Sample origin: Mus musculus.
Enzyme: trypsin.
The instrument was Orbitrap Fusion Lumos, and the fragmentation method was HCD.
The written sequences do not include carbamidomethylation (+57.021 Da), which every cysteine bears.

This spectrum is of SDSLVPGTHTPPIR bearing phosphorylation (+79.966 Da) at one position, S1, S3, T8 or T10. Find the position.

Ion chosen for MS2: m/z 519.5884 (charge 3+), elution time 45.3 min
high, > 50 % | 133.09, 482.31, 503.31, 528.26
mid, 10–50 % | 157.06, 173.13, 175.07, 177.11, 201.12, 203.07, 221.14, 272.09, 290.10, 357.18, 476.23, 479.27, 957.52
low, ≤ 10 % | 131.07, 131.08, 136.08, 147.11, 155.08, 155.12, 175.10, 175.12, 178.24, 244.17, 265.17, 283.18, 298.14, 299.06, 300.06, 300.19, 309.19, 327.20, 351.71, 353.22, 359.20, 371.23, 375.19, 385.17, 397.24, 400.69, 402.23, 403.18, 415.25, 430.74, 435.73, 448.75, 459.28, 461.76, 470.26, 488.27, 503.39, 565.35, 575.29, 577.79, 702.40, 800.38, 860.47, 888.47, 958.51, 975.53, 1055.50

Position of the modification: T10. Written out: SDSLVPGTHT[Phospho]PPIR. T10, not T8, is consistent with y6++ at 400.69 and y6 at 800.38. The observation of b3 at 290.10, y9++ at 528.26 and y10++ at 577.79 is consistent with T10 and inconsistent with S3. Putting the modification on T10 matches b2 at 203.07, b3 at 290.10 and y9++ at 528.26; putting it on S1 does not.

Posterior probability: 0.99
Annotation: 175.12: y1 | 482.31: y4 | 800.38: y6 | 400.69: y6++ | 1055.50: y9 | 528.26: y9++ | 577.79: y10++ | 203.07: b2 | 290.10: b3 | 403.18: b4 | 565.35: y5-H3PO4 | 283.18: y5-H3PO4++ | 702.40: y6-H3PO4 | 351.71: y6-H3PO4++ | 402.23: y7-H3PO4++ | 860.47: y8-H3PO4 | 430.74: y8-H3PO4++ | 957.52: y9-H3PO4 | 479.27: y9-H3PO4++ | 272.09: b3-H2O | 385.17: b4-H2O | 175.07: a2 | 375.19: a4 | 155.08: internal-PG | 173.13: internal-SL-CO | 201.12: internal-SL | 300.19: internal-SLV